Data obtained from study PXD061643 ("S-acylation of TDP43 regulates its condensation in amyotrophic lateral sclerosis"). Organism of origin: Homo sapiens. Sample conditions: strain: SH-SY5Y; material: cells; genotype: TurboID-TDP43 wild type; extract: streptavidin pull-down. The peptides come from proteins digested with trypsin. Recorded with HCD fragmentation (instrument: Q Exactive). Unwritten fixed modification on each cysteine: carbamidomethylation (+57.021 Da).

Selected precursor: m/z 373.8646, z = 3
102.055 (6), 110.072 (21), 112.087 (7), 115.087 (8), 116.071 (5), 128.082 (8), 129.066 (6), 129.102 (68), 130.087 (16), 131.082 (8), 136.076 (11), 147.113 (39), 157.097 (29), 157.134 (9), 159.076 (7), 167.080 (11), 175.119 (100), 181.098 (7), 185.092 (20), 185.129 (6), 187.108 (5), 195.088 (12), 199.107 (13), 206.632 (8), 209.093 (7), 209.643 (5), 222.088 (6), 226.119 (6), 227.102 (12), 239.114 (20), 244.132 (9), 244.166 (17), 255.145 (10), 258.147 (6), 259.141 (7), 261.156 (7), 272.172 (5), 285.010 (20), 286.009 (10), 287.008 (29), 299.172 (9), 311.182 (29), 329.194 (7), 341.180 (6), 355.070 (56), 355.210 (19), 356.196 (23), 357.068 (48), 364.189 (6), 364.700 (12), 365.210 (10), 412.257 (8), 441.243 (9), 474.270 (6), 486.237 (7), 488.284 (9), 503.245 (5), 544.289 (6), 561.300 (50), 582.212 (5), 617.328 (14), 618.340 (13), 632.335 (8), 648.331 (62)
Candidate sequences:
  THPEDKPAPK 0.55
Fragment assignments:
Imm-E: 102.06
Imm-H: 110.07
y1-H2O: 129.10
y1-NH3: 130.09
y1: 147.11
y4++: 206.63
b2: 239.11
y2: 244.17
y4: 412.26
y8++: 441.24